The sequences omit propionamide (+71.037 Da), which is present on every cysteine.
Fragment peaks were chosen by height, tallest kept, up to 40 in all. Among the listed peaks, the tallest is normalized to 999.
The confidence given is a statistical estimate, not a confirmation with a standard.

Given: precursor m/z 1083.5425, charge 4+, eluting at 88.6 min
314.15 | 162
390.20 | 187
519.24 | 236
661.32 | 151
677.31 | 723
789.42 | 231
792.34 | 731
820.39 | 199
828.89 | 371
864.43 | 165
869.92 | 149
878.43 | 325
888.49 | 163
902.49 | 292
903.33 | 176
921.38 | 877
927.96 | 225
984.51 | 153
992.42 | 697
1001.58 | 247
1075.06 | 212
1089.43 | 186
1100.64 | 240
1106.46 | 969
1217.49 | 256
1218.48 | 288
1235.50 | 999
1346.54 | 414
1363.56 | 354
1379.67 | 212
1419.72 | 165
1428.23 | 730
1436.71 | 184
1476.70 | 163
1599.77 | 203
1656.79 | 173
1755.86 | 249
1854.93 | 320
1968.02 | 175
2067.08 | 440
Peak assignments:
- 390.20: y3
- 519.24: y4
- 677.31: y6
- 792.34: y7
- 921.38: y8
- 992.42: y9
- 1106.46: y10
- 1235.50: y11
- 1363.56: y12
- 1379.67: b12
- 1436.71: b13
- 1599.77: b14
- 1656.79: b15
- 828.89: b15^2
- 1755.86: b16
- 878.43: b16^2
- 1854.93: b17
- 927.96: b17^2
- 1968.02: b18
- 984.51: b18^2
- 2067.08: b19
- 1428.23: b26^2
- 1089.43: y10-NH3
- 1217.49: y11-H2O
- 1218.48: y11-NH3
- 1346.54: y12-NH3
- 314.15: b3-H2O
- 820.39: b15-NH3^2
- 869.92: b16-NH3^2
- 1419.72: b26-NH3^2
Candidate: ISMVNNIIHNNEGYGVVLVKPTIFSDLQENAEDGTEENK
Confidence: 0.90
Mods: none
Calculated mass: 4330.1063 Da
Precursor error: +8.0 ppm
Cleavages seen: 18 of 38
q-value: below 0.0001
Species: Homo sapiens
Order not fixed by the main ion series: I1-E12, K20-D26, G34-T35, E37-K39

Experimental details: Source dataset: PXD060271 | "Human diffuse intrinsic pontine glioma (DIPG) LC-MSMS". Source organism: Homo sapiens. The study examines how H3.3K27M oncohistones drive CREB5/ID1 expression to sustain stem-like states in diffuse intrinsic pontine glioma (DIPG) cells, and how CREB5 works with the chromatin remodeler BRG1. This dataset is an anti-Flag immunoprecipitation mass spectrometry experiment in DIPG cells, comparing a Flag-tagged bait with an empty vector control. Proteins were cut into peptides with trypsin. The instrument was Q Exactive HF, and the fragmentation method was HCD.